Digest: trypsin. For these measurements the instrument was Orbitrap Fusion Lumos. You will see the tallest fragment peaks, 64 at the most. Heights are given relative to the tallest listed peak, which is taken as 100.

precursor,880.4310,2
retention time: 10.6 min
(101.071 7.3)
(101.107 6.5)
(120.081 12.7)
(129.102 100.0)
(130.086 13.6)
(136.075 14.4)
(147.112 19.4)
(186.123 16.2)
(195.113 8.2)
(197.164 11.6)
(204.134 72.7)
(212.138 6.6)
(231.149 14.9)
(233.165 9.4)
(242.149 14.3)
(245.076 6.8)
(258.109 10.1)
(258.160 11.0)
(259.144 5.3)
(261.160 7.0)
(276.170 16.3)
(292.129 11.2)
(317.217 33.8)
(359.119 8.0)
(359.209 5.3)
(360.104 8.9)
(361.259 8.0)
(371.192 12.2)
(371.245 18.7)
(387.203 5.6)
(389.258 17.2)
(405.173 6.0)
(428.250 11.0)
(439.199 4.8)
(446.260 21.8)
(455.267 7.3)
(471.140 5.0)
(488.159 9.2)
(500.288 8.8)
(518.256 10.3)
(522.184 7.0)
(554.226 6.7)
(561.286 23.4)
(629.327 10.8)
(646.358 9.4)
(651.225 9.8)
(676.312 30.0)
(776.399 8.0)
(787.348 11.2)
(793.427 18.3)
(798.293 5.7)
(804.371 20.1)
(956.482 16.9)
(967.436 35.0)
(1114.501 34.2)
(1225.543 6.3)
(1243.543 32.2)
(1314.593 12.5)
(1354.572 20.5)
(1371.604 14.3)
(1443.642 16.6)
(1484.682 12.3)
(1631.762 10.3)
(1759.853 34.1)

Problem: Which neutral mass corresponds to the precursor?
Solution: 1758.847 Da [(m/z − 1.00728) × 2].

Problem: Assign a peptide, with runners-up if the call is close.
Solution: KFLQEFYQDDELGK
Conf.: firm
Not ruled out: n/a

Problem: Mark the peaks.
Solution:
101.071,Imm-Q
101.107,a1
120.081,Imm-F
129.102,y1-18
130.086,y1-17
136.075,Imm-Y
147.112,y1
186.123,y2-18
204.134,y2
233.165,internal FL-28
242.149,internal LQ
245.076,internal DE
258.109,internal QE
258.160,b2-18
259.144,b2-17
261.160,internal FL
276.170,b2
292.129,internal YQ
317.217,y3
359.119,internal QDD
360.104,internal DDE
361.259,a3
371.192,internal LQE
371.245,b3-18
389.258,b3
405.173,internal QEF
428.250,y4-18
439.199,internal FYQ
446.260,y4
488.159,internal QDDE
500.288,b4-17
518.256,internal FLQE
522.184,internal YQDD
554.226,internal FYQD
561.286,y5
629.327,b5-17
646.358,b5
676.312,y6
776.399,b6-17
787.348,y7-17
793.427,b6
804.371,y7
956.482,b7
967.436,y8
1114.501,y9
1225.543,y10-18
1243.543,y10
1314.593,b10
1354.572,y11-17
1371.604,y11
1443.642,b11
1484.682,y12
1631.762,y13
1759.853,parent

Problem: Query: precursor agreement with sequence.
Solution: Using the theoretical m/z of 880.4305, one obtains an error of +0.6 ppm.

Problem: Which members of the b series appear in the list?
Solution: b2, b3, b5, b6, b7, b10 and b11.

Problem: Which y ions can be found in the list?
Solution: y1, y2, y3, y4, y5, y6, y7, y8, y9, y10, y11, y12 and y13.